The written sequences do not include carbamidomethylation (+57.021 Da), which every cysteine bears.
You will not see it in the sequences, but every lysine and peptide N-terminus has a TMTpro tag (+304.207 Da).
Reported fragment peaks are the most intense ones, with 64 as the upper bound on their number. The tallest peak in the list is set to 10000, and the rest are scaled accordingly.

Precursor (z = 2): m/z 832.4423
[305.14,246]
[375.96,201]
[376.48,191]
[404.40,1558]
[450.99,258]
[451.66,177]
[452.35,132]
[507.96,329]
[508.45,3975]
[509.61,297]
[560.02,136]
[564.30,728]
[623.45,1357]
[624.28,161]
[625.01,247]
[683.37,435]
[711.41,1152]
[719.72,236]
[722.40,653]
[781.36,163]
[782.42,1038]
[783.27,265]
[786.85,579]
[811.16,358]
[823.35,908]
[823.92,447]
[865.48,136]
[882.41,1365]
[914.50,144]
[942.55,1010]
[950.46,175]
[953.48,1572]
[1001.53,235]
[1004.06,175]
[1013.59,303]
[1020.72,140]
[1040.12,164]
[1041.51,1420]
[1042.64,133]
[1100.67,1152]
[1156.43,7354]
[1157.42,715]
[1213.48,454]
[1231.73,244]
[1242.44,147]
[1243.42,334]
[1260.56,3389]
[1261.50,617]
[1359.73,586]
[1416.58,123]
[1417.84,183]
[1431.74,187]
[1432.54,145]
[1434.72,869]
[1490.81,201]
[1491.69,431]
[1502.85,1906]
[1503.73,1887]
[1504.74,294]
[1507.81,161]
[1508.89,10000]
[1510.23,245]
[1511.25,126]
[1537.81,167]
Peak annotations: y2 = 508.45; y3 = 623.45; y4 = 722.40; y5 = 882.41; y6 = 953.48; y7 = 1100.67; y8 = 1260.56; b1 = 404.40; b2 = 564.30; b3 = 711.41; b4 = 782.42; b5 = 942.55; b6 = 1041.51; b7 = 1156.43; b8 = 1213.48; y8-NH3 = 1243.42; a3 = 683.37; a6 = 1013.59; precursor-H2O++ = 823.35; y2 isotope = 509.61; y3 isotope = 624.28; b4 isotope = 783.27; b6 isotope = 1042.64; b7 isotope = 1157.42; y8 isotope = 1261.50
Suggested sequence: VCFACVDGK, firm, 99%
Mods: only the fixed ones | Precursor error: -1.1 ppm | Matched intensity: 59% | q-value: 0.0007 | Order taken from the database: none

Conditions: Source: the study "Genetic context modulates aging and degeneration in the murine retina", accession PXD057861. This sample is of Mus musculus origin. Recorded for this sample: material: retina; mixed conditions: nine mouse strains at 4, 12 and 18 months, both sexes, plus pooled carrier channel. Digestion of the proteins employed trypsin. Instrument: Orbitrap Eclipse; fragmentation: CID. Expect fragment mass errors of up to 0.5 m/z.